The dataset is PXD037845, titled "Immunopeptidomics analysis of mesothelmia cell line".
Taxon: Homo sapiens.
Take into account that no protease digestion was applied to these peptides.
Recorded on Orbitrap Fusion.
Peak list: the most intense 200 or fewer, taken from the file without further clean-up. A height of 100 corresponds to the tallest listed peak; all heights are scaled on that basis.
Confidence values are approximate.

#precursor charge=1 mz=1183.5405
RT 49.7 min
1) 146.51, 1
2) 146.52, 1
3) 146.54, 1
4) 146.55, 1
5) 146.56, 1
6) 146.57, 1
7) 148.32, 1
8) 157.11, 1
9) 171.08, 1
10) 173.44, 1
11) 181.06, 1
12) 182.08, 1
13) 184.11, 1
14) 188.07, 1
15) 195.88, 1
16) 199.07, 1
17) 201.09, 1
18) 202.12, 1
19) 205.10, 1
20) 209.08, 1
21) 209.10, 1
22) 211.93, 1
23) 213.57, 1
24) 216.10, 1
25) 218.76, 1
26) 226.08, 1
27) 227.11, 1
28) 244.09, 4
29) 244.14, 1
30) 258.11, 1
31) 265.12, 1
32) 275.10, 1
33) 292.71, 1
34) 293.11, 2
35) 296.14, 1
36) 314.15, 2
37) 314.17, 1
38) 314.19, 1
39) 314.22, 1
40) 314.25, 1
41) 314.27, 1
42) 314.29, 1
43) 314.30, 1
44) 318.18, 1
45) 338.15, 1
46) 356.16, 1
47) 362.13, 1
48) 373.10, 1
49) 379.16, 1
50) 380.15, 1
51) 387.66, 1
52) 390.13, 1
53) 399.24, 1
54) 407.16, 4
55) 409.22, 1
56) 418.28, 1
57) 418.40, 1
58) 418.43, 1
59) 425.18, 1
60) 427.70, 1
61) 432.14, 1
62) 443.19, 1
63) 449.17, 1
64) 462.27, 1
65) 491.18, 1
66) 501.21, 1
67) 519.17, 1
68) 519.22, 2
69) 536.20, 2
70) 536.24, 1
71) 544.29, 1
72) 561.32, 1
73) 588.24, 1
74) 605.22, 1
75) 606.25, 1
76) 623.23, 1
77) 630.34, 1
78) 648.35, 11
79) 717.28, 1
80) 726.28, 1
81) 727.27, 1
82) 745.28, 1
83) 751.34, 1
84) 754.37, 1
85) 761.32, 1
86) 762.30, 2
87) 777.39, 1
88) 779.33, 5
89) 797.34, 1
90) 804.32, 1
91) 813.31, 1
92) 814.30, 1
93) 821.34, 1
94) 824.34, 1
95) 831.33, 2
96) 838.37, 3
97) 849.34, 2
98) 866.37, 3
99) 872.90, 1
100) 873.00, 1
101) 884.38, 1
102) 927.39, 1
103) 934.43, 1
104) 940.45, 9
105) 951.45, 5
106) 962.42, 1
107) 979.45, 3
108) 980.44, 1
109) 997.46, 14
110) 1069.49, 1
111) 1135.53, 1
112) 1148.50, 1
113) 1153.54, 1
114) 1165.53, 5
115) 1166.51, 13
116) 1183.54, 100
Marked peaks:
205.10	y1
216.10	a2
244.09	b2
244.14	internal SR
265.12	internal EY-CO
275.10	internal EY-H2O
293.11	internal EY
318.18	y2
362.13	internal YES-H2O
379.16	a3
380.15	internal YES
407.16	b3
519.17	b4-NH3
536.20	b4
536.24	internal YESR
544.29	y4-NH3
561.32	y4
605.22	b5-H2O
623.23	b5
630.34	y5-H2O
648.35	y5
751.34	a6
761.32	b6-H2O
762.30	b6-NH3
777.39	y6
779.33	b6
838.37	a7
849.34	b7-NH3
866.37	b7
940.45	y7
951.45	a8
962.42	b8-NH3
979.45	b8
1069.49	y8
1165.53	p-H2O
1166.51	p-NH3
1183.54	p
Best hit: NEYESRSLW (99%)
Modifications: none
Calculated monoisotopic mass: 1182.5306 Da
Precursor mass error: +2.3 ppm
Intensity explained: 78%
Bonds covered: 8 of 8
Protein's organism: Homo sapiens
Stretches of unproven order: none